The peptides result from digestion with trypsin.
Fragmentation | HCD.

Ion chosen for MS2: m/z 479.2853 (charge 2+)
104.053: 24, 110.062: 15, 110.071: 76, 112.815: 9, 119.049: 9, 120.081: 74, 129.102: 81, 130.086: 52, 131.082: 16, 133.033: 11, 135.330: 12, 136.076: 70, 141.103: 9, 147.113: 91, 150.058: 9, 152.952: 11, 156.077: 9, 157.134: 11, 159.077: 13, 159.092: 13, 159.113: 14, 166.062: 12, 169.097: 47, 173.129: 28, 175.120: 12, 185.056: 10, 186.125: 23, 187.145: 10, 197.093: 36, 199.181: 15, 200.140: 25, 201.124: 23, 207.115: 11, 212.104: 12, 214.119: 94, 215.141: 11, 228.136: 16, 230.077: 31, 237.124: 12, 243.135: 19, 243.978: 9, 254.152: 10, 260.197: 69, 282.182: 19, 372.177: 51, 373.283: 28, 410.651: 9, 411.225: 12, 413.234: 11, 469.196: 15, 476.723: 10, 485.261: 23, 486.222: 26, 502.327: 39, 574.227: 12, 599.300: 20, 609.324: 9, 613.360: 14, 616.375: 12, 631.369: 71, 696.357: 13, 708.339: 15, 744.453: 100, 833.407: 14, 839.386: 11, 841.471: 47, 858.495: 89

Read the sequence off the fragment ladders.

The precursor at m/z 479.2853, charge 2+, has a neutral mass of 956.556 Da.

For the y series, read from the C-terminus and start from water plus a proton (19.018):
y1 147.113: +128.095 = K
y2 260.197: +113.084 = L/I
y3 373.283: +113.086 = L/I
y4 502.327: +129.044 = E
y5 631.369: +129.042 = E
y6 744.453: +113.084 = L/I
y7 858.495: +114.042 = N
Last y -> MH+ (whole peptide): 99.07 = V

Assigned peptide VNIEELIK, theoretical mass 956.554 Da. The masses do not tell L from I, so that choice is not read from the ladders.

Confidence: 0.98
Fragment assignments: y1-H2O (129.102), y1-NH3 (130.086), y1 (147.113), a2 (186.125), b2-NH3 (197.093), int(NI-CO) (200.140), b2 (214.119), int(IE-CO) (215.141), int(NI) (228.136), int(IE) (243.135), y2 (260.197), int(IEE) (372.177), y3 (373.283), int(IEEL) (485.261), int(NIEE) (486.222), y4 (502.327), y5-H2O (613.360), y5 (631.369), y6 (744.453), y7-NH3 (841.471), y7 (858.495)